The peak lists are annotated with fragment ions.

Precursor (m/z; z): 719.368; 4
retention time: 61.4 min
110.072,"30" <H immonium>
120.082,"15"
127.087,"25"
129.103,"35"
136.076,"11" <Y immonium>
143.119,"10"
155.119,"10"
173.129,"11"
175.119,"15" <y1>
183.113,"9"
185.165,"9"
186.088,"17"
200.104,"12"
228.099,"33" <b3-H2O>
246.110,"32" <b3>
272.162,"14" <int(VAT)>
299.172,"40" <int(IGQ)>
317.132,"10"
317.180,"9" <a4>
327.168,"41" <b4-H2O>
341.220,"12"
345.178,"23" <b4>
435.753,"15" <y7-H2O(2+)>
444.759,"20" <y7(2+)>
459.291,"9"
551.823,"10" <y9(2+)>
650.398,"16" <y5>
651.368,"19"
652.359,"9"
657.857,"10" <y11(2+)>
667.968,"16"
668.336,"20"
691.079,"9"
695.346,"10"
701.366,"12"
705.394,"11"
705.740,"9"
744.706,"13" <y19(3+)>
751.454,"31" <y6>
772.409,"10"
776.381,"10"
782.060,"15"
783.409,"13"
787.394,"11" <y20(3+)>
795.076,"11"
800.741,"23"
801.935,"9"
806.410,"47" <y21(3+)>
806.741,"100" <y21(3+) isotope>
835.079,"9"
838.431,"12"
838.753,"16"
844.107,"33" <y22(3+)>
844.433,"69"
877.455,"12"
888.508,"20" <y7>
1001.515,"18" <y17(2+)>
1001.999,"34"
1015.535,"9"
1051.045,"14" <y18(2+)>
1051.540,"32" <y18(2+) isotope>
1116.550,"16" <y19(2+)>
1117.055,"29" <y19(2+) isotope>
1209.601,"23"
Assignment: SGTVIGQMVATDRDEPDTLHTALKYR
Chance of being right: 0.99
Modifications: none | Molecular formula: C122H200N36O42S | Calculated monoisotopic mass: 2873.4342 Da | Share of listed intensity explained: 54% | Bond coverage: 13 of 25 | Protein's organism: Pogona vitticeps | Neutral mass: 2873.443 Da

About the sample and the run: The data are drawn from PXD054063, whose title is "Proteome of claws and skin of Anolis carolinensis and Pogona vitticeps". Species in the dataset: Anolis carolinensis and Pogona vitticeps. The study tests whether genes linked to claws (hair keratin homologs and epidermal differentiation complex genes EDYM1 and EDCCs) are expressed as proteins in lizard claws. Claws or claw-bearing toes and skin of the green anole and bearded dragon were compared by shotgun proteomics. Conditions of this sample: material: back skin. Cleavage enzyme: trypsin. How were the spectra acquired? On Orbitrap Exploris 480, using HCD.